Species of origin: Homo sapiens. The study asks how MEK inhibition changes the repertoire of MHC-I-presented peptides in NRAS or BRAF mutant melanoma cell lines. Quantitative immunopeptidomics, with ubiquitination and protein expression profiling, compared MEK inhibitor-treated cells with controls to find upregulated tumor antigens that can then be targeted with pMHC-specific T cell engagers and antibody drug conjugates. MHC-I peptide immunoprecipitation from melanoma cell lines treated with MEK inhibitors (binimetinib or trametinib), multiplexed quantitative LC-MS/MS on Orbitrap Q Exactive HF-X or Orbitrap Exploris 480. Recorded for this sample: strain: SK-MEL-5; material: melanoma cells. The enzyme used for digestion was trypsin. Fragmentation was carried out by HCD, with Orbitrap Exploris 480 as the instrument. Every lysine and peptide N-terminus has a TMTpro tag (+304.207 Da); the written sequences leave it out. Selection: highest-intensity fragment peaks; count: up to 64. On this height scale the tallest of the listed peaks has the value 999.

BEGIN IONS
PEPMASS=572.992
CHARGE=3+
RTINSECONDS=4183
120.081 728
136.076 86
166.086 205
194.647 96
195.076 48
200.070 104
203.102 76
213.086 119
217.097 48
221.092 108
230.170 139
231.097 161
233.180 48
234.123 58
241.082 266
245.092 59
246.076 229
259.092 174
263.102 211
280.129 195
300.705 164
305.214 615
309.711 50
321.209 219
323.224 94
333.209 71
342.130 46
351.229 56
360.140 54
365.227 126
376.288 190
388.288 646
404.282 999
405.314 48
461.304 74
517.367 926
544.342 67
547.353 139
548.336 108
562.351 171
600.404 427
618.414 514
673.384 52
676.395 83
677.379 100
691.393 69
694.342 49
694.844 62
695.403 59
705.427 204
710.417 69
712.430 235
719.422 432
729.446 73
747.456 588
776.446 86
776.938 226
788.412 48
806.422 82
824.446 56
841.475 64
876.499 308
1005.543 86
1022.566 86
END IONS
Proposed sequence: VITEEEKNF
Match probability: 0.99
PTMs: only the fixed ones
Calculated monoisotopic mass: 1715.9591 Da
Matched intensity: 71%
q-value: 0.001
Protein: Large ribosomal subunit protein eL13 (RPL13, P26373)
Protein positions: 168-176
Neutral mass: 1715.954 Da
Specificity: one end was not made by the enzyme
Order not fixed by the main ion series: none
Fragment matches:
y(1): 166.086
y(2): 280.129
y(3): 712.430
y(4): 841.475
b(1): 404.282
b(2): 517.367
b(3): 618.414
b(4): 747.456
b(5): 876.499
b(6): 1005.543
b(7)++: 719.422
b(8)++: 776.446
y(2)-NH3: 263.102
y(3)-NH3: 695.403
y(4)-NH3: 824.446
b(3)-H2O: 600.404
b(4)-H2O: 729.446
b(7)-H2O++: 710.417
a(1): 376.288
internal-TE-CO: 203.102
internal-TE-H2O: 213.086
internal-TE: 231.097
internal-EE-H2O: 241.082
internal-EE: 259.092
internal-TEE-H2O: 342.130
internal-TEE: 360.140
internal-EK-H2O: 544.342
internal-KN: 547.353
internal-EK: 562.351
internal-EEK-H2O: 673.384
internal-EKN: 676.395
internal-EEK: 691.393
Imm-F: 120.081
tag ion: 305.214